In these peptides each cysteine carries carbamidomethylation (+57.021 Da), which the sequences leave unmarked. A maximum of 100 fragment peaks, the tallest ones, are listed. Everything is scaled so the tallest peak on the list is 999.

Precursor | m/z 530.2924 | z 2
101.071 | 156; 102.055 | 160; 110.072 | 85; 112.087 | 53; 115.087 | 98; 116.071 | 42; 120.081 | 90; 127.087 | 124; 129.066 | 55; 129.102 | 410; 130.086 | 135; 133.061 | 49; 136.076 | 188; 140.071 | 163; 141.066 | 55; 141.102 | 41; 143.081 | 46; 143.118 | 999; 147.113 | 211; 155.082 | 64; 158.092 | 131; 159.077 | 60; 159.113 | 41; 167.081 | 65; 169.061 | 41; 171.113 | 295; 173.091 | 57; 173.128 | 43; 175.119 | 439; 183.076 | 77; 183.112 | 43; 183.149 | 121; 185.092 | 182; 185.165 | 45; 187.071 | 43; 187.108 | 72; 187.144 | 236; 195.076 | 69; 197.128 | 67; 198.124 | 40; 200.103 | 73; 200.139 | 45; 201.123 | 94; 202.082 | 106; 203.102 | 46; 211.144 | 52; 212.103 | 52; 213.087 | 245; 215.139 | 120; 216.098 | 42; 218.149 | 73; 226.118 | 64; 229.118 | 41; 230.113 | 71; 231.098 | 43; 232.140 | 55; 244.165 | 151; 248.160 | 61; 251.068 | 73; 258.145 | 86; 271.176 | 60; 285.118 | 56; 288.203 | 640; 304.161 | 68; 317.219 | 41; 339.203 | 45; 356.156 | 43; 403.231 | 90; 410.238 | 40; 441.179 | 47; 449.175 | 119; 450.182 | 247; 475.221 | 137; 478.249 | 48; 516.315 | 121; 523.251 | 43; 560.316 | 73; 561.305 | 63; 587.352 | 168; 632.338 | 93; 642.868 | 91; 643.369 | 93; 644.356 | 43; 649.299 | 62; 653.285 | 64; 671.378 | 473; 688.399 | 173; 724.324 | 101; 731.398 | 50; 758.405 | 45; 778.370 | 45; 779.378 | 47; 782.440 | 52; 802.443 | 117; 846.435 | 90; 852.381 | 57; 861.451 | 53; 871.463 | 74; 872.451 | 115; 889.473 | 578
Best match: AVSNTALDLR
Estimated confidence: 0.99
Elemental formula: C44H78N14O16
Matched intensity: 40%
Bond coverage: 8 of 9
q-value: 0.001
Source protein: Thylakoid lumenal 17.4 kDa protein, chloroplastic (D9Q98_006787, A0A9D4TIZ2)
Observed mass: 1058.570 Da
Termini: one end was not made by the enzyme
Fragment ions: 112.087 (Imm-R-NH3), 143.118 (a2), 158.092 (y1-NH3), 171.113 (b2), 175.119 (y1), 258.145 (b3), 271.176 (y2-NH3), 288.203 (y2), 403.231 (y3), 516.315 (y4), 587.352 (y5), 671.378 (y6-NH3), 688.399 (y6), 802.443 (y7), 871.463 (y8-H2O), 872.451 (y8-NH3), 889.473 (y8)

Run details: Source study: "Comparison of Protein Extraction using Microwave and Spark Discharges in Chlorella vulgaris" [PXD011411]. The sample was obtained from Chlorella vulgaris. Conditions of this sample: material: whole cells; treatment: spark discharge; extract: pellet; time: directly processed. Protease: trypsin. Mass spectrometer: Q Exactive. Fragmentation method: HCD.